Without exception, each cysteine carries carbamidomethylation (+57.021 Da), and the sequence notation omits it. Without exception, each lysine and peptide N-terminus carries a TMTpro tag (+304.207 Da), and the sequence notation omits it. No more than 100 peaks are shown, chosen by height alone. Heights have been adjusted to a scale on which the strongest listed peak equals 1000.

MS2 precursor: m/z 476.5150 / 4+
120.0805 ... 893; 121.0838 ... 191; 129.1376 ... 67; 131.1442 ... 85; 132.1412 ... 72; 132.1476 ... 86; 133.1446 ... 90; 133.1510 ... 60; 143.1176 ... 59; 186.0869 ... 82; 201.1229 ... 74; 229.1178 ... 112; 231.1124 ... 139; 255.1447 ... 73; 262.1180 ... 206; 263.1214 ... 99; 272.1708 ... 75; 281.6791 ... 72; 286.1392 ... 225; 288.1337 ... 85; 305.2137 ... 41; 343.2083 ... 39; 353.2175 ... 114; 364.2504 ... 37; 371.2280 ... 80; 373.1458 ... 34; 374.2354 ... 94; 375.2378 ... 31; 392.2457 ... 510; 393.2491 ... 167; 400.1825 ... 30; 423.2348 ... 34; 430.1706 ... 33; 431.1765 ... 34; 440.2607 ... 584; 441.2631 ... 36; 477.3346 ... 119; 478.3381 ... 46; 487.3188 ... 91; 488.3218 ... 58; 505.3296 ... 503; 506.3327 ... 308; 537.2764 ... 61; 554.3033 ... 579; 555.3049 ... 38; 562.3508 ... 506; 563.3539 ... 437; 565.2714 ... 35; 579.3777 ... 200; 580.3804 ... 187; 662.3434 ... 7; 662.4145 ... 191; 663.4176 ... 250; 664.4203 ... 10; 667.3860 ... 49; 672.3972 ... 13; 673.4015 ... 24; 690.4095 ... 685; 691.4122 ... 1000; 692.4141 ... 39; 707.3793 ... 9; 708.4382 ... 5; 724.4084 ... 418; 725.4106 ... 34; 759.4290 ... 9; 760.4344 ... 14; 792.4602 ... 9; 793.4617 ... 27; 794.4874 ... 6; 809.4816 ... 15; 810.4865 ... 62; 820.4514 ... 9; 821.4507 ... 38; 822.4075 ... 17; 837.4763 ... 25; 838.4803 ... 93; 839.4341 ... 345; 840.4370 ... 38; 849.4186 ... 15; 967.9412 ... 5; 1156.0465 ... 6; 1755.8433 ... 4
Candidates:
1. SLGQFNLDGINPAPR: almost certain
Molecular formula: C78[13C]7H136N22[15N]2O25
Theoretical neutral mass: 1902.0284 Da
Error: +1.3 ppm
Backbone bonds with an ion: 12 of 14
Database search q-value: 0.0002
Precursor neutral mass: 1902.031 Da
Order not shown by the fragments: N6-L7, P14-R15
Marked peaks:
m/z 120.0805: immonium F
m/z 121.0838: immonium F M+1
m/z 129.1376: reporter
m/z 131.1442: reporter
m/z 132.1412: reporter
m/z 132.1476: reporter
m/z 133.1446: reporter
m/z 133.1510: reporter
m/z 186.0869: int(GQ)
m/z 201.1229: int(LD-CO)
m/z 229.1178: int(LD)
m/z 255.1447: y2-NH3
m/z 262.1180: int(FN)
m/z 272.1708: y2
m/z 286.1392: int(LDG)
m/z 305.2137: cleaved tag
m/z 343.2083: y3
m/z 364.2504: a1
m/z 392.2457: b1
m/z 393.2491: b1 M+1
m/z 400.1825: int(NLDG)
m/z 423.2348: y4-NH3
m/z 440.2607: y4
m/z 441.2631: y4 M+1
m/z 487.3188: b2-H2O
m/z 488.3218: b2-H2O M+1
m/z 505.3296: b2
m/z 506.3327: b2 M+1
m/z 537.2764: y5-NH3
m/z 554.3033: y5
m/z 555.3049: y5 M+1
m/z 562.3508: b3
m/z 662.3434: y12-H2O 2+
m/z 662.4145: a4
m/z 667.3860: y6
m/z 672.3972: b4-H2O
m/z 690.4095: b4
m/z 707.3793: y7-NH3
m/z 724.4084: y7
m/z 725.4106: y7 M+1
m/z 809.4816: a5
m/z 820.4514: b5-NH3
m/z 822.4075: y8-NH3
m/z 837.4763: b5
m/z 839.4341: y8
m/z 840.4370: y8 M+1

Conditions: The protease used was trypsin. The experiment used Orbitrap Fusion Lumos as its mass spectrometer.